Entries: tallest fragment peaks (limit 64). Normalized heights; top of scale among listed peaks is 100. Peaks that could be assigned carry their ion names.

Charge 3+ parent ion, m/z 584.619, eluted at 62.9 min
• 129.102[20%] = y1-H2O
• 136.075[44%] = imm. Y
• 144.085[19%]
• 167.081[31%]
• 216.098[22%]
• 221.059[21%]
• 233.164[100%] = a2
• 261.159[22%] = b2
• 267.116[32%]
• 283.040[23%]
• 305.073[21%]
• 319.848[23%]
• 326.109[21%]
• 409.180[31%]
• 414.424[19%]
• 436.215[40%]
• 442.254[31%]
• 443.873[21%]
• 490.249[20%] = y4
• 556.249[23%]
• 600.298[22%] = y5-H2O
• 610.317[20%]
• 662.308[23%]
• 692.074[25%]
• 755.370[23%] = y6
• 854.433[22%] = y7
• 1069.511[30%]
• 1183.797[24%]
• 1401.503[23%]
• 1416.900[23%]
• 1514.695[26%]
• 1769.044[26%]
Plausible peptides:
#1 FLQMYSQVHQDVEK (90%)
Elemental formula: C78H118N20O24S | Matched intensity: 31% | Backbone bonds with an ion: 4 of 13 | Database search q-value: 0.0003 | Neutral mass: 1750.835 Da | Stretches of unproven order: F1-L2, Q3-Q7, H9-Q10, D11-K14

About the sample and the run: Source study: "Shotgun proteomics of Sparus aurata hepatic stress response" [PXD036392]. In terms of species, the sample is from Sparus aurata. The digest was prepared with trypsin. The instrument was Q Exactive.